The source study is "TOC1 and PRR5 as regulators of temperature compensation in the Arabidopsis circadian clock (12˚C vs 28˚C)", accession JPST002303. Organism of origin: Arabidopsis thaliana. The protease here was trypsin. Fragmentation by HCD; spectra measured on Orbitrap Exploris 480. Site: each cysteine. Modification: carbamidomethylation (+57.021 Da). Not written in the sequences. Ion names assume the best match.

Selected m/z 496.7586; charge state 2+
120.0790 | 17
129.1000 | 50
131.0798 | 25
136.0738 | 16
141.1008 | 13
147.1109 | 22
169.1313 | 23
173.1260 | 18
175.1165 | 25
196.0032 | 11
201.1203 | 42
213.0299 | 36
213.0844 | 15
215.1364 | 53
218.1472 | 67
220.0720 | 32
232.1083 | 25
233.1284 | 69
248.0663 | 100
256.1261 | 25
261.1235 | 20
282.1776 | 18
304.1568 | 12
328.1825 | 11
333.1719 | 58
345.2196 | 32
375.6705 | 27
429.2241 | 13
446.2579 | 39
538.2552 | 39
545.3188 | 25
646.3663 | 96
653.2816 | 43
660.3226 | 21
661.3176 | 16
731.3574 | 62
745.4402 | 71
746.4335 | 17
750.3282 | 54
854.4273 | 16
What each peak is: 147.1109: y1, 218.1472: y2, 333.1719: y3, 446.2579: y4, 545.3188: y5, 646.3663: y6, 745.4402: y7, 248.0663: b2, 660.3226: b6, 129.1000: y1-H2O, 201.1203: y2-NH3, 429.2241: y4-NH3, 220.0720: a2, 328.1825: VID internal
Assignment: SCVTVIDAK (confidence 99%)
Mods: only the fixed ones | Chemical formula: C41H73N11O15S | Calculated mass: 991.5008 Da | Bonds covered: 7 of 8 | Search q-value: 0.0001 | Order not fixed by the main ion series: S1-C2